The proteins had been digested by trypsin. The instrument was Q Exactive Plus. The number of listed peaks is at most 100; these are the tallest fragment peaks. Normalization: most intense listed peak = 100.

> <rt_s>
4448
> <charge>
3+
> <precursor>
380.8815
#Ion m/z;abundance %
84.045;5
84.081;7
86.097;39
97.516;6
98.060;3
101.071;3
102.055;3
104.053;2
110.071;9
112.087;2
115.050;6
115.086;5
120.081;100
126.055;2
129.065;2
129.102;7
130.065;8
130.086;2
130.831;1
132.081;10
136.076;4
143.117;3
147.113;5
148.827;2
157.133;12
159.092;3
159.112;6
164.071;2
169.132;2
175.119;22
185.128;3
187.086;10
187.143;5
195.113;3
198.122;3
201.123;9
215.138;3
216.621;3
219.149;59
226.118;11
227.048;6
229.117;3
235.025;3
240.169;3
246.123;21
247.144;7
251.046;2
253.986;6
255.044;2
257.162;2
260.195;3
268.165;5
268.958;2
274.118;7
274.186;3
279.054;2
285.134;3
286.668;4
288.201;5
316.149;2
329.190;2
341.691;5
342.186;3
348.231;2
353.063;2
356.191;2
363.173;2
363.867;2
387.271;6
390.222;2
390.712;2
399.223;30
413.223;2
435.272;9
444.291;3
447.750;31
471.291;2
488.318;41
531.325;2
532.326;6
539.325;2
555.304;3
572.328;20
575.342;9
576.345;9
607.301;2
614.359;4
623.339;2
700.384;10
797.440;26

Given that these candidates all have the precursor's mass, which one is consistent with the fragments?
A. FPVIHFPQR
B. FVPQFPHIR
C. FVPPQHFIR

C, peptide FVPPQHFIR. Matched b and y ions by option: 3 for A, 6 for B and 10 for C.

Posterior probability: 99%
Explained peaks:
m/z 120.081: F immonium
m/z 219.149: a2
m/z 86.097: L/I immonium
m/z 447.750: y7 2+
m/z 399.223: y6 2+
m/z 797.440: y6
m/z 175.119: y1
m/z 572.328: y4
m/z 226.118: internal-PQ
m/z 700.384: y5
m/z 110.071: H immonium
m/z 435.272: y3
m/z 247.144: b2
m/z 84.045: Q-NH3 immonium
m/z 288.201: y2
m/z 286.668: y4 2+
m/z 198.122: internal-PQ-CO
m/z 101.071: Q immonium
m/z 342.186: y5-NH3 2+
m/z 555.304: y4-NH3
m/z 285.134: internal-HF
m/z 195.113: internal-PP
m/z 390.712: y6-NH3 2+
m/z 607.301: internal-PPQHF
m/z 112.087: R-NH3 immonium